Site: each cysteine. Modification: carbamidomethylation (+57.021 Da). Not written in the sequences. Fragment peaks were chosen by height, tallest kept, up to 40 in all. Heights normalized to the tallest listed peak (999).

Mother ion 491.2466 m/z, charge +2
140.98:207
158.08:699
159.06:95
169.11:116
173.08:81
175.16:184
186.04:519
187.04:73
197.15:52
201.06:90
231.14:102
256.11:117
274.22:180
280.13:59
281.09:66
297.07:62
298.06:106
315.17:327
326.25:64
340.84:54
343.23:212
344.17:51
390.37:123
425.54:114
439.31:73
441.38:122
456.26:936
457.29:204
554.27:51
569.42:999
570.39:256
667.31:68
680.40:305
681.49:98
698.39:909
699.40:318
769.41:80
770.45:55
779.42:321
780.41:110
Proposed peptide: NAEIIS(+79.97)VR
Certainty: near certain, 99%
Modified residues: phosphorylation on S6
Precursor mass error: +9.6 ppm
Matched intensity: 78%
Residues the ladder does not order: N1-A2
Annotated peaks:
158.08	a2
169.11	b2-NH3
175.16	y1
186.04	b2
256.11	y2-H2O
274.22	y2
297.07	b3-H2O
298.06	b3-NH3
315.17	b3
343.23	y3-H3PO4
441.38	y3
456.26	y4-H3PO4
457.29	y4-H3PO4 M+1
554.27	y4
569.42	y5-H3PO4
570.39	y5-H3PO4 M+1
667.31	y5
698.39	y6-H3PO4
699.40	y6-H3PO4 M+1
769.41	y7-H3PO4
779.42	y6-NH3 or a7

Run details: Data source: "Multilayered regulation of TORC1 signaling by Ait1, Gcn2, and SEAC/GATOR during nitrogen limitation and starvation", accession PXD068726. This sample is of Saccharomyces cerevisiae origin. Enzyme: trypsin. Measurements were performed with Orbitrap Fusion Lumos as the instrument. Expect fragment mass errors of up to 0.5 m/z.